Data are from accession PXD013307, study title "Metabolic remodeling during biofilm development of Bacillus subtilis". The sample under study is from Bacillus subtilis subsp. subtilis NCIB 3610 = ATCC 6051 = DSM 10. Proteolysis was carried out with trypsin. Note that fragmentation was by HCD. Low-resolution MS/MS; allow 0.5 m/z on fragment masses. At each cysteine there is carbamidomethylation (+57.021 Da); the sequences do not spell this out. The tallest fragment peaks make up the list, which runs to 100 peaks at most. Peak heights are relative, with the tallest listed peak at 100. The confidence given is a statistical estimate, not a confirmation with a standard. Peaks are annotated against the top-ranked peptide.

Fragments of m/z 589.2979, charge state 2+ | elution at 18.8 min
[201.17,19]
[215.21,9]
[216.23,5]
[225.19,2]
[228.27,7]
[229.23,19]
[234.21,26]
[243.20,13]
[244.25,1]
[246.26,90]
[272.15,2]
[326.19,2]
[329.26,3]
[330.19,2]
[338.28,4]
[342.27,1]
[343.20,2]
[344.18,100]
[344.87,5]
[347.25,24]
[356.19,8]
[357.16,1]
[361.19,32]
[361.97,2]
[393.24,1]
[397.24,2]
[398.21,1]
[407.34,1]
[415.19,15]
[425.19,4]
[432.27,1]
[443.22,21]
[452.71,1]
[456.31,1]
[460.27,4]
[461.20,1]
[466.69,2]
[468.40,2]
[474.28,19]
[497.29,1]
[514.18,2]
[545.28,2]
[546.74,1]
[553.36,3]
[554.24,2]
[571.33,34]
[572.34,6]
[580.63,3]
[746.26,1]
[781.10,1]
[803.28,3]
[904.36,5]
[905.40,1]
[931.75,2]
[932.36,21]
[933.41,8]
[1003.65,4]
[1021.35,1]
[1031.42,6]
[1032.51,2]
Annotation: 246.26 y2 +VK, 243.20 b2 +IE, 803.28 b7, 932.36 b8 +E, 1031.42 b9 +V, 228.27 y2-H2O, 229.23 y2-NH3, 415.19 y4-NH3, 215.21 a2, 904.36 a8, 933.41 b8 iso1, 1032.51 b9 iso1
Leading candidate: IERDTMGEVK
Match confidence: high
Modifications: none | Elemental formula: C48H84N14O18S | Monoisotopic mass: 1176.5809 Da | Cleavages seen: 4 of 9 | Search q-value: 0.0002 | Protein match: Fumarate hydratase class II (fumC, P07343) | Residues: 5-14 | Stretches of unproven order: I1-E2, R3-G7